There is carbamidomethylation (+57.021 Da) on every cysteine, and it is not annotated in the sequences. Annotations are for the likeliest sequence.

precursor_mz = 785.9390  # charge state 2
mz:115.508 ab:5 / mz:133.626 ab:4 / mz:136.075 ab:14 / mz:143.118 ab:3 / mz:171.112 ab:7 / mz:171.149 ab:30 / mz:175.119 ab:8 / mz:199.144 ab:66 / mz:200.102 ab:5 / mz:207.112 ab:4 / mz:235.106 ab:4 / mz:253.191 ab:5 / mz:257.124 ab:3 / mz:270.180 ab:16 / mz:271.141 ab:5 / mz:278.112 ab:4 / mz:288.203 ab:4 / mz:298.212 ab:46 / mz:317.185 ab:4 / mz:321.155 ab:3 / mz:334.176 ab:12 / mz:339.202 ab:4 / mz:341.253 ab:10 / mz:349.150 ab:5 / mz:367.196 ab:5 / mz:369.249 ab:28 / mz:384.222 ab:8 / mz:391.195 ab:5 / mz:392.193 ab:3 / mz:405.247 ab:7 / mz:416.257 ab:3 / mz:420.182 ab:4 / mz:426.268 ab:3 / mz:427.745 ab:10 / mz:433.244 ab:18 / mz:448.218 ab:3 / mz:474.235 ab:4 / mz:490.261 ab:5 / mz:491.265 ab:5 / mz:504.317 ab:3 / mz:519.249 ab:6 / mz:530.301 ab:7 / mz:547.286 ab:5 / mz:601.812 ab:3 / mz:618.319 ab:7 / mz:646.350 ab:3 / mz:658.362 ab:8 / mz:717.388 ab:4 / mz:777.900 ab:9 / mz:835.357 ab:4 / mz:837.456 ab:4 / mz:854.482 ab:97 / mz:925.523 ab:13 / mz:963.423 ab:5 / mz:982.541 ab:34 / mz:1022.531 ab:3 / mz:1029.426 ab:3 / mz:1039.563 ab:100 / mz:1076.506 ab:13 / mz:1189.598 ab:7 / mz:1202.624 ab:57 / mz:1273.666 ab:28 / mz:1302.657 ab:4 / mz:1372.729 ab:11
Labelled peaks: 175.119 [y1] | 288.203 [y2] | 416.257 [y3] | 530.301 [y4] | 658.362 [y5] | 854.482 [y7] | 427.745 [y7++] | 925.523 [y8] | 982.541 [y9] | 1039.563 [y10] | 1202.624 [y11] | 601.812 [y11++] | 1273.666 [y12] | 1372.729 [y13] | 199.144 [b2] | 298.212 [b3] | 369.249 [b4] | 646.350 [b7] | 717.388 [b8] | 837.456 [y7-NH3] | 1022.531 [y10-NH3] | 171.149 [a2] | 341.253 [a4] | 143.118 [VA-CO internal] | 171.112 [VA internal] | 207.112 [AY-CO internal] | 235.106 [AY internal] | 270.180 [VVA internal] | 278.112 [YGG internal] | 334.176 [VAY internal] | 349.150 [AYGG internal] | 391.195 [VAYG internal] | 433.244 [VVAY internal] | 136.075 [immonium Y]
Plausible peptides:
  VVVAYGGAPVQNQLR | 0.99
Calculated mass: 1569.8627 Da; Backbone bonds with an ion: 12 of 14; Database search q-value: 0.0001; Source protein: RNA helicase (AXG93_3384s1470, A0A176WGC9); Measured neutral mass: 1569.863 Da
Further peaks fit a co-eluting peptide: QAALILQEETEEAK (2+), giving 200.102 [b2] | 271.141 [b3] | 384.222 [b4] | 963.423 [y8] | 1076.506 [y9] | 1189.598 [y10]

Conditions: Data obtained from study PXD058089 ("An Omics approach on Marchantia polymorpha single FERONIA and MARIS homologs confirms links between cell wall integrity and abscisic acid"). Organism: Marchantia polymorpha. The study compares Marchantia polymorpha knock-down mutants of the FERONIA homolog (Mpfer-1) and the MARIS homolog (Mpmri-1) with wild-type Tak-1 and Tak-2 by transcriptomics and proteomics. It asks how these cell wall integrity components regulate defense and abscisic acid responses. Sample conditions: run type: fraction series; material: thallus with rhizoids; pooled conditions: Tak-1, Tak-2, Mpfer-1, Mpmri-1; extract: strong cation exchange fractionation; fraction: SCX fraction 5. Proteins were subjected to digestion with trypsin. Spectra from Q Exactive Plus, fragmentation method HCD.